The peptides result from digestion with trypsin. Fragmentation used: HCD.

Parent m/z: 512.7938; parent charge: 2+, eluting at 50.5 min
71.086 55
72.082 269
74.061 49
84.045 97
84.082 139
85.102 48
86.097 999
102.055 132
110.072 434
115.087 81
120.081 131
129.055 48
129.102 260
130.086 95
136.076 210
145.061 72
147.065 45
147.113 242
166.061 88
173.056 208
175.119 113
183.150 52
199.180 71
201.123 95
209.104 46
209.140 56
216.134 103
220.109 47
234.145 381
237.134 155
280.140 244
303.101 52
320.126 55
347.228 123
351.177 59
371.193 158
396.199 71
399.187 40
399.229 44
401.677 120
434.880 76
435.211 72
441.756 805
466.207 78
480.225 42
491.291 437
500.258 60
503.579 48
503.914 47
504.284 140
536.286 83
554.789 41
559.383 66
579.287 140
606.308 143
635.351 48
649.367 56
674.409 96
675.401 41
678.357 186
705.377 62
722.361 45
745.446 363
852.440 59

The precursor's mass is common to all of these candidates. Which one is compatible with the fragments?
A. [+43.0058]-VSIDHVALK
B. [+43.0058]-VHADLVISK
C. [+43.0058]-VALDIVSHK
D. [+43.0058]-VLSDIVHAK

Answer: B
b and y ion matches: 2 for A, 12 for B, 2 for C and 2 for D.

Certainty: firm
Assignments: 147.113 -> y1, 234.145 -> y2, 347.228 -> y3, 559.383 -> y5, 674.409 -> y6, 745.446 -> y7, 441.756 -> y8 2+, 280.140 -> b2, 351.177 -> b3, 466.207 -> b4, 579.287 -> b5, 678.357 -> b6, 129.102 -> y1-H2O, 130.086 -> y1-NH3, 216.134 -> y2-H2O, 115.087 -> a1, 504.284 -> precursor-NH3 2+, 201.123 -> internal IS, 209.104 -> internal HA, 72.082 -> V immonium, 84.082 -> K-NH3 immonium, 86.097 -> L/I immonium, 110.072 -> H immonium